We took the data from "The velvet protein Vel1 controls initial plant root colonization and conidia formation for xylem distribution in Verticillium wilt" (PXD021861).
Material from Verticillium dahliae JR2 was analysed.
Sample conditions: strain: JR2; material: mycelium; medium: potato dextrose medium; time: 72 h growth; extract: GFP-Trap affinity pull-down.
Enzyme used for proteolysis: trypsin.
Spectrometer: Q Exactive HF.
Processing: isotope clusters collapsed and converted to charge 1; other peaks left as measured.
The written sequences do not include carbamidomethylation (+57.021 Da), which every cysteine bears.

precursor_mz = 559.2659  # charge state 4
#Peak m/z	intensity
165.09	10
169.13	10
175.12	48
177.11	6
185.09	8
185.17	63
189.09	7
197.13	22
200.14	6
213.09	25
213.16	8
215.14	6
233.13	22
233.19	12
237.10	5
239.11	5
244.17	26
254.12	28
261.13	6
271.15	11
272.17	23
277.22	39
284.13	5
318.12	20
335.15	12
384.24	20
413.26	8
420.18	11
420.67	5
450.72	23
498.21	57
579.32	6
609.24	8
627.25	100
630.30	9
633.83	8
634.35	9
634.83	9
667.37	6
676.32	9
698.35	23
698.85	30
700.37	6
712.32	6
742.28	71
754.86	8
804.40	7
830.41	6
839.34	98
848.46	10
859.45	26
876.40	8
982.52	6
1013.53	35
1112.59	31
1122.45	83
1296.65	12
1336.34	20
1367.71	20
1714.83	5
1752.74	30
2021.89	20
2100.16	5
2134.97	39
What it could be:
1) VLNRPGGFRDPGEPDEYCR: confident
PTMs: only the fixed ones | Share of listed intensity explained: 58% | Bond coverage: 10 of 18 | From protein: Calmodulin (BJF96_g8368, A0A2J8DTS5) | Protein's organism: Verticillium dahliae | Order not shown by the fragments: N3-D10, P11-G12
Peak labels: {"y1": 175.12, "int DP-CO": 185.09, "a2": 185.17, "int DP": 213.09, "b2": 213.16, "int NR": 271.15, "int PGE": 284.13, "y2-NH3": 318.12, "y2": 335.15, "int LNR": 384.24, "y6(2+)": 420.18, "y3": 498.21, "y4-H2O": 609.24, "y4": 627.25, "int PGGFRD": 630.30, "b12(2+)": 633.83, "y18(3+)": 712.32, "y5": 742.28, "b15(2+)": 804.40, "y6": 839.34, "b10": 1112.59, "y9": 1122.45, "y17": 2021.89, "y18": 2134.97}